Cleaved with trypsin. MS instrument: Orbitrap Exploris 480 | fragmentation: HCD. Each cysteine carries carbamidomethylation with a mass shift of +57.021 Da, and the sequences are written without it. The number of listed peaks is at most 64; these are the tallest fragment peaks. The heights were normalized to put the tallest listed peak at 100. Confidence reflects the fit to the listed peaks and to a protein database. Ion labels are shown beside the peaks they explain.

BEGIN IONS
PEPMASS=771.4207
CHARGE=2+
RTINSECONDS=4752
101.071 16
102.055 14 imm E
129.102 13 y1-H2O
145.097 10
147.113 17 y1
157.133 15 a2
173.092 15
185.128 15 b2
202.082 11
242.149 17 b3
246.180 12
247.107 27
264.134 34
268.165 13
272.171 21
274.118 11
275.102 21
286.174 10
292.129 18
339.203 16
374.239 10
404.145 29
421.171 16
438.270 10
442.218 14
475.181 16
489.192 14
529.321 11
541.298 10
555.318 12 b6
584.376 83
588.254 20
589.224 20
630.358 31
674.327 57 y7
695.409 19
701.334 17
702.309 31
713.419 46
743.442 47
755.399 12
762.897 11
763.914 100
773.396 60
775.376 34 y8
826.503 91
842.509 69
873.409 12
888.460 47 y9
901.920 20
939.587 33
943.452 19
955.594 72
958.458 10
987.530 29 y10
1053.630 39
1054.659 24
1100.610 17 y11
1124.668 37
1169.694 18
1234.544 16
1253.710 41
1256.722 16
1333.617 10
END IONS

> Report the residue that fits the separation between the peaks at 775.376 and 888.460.
The step is 113.084; leucine or isoleucine (L/I) has residue mass 113.084 and matches it.

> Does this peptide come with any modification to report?
The answer is no.

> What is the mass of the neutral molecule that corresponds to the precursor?
1540.827 Da, which is the difference m/z − 1.00728 multiplied by 2.

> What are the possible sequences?
ALGAELVLTPGANGMK
P(correct): 0.99

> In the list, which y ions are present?
y1, y7, y8, y9, y10 and y11.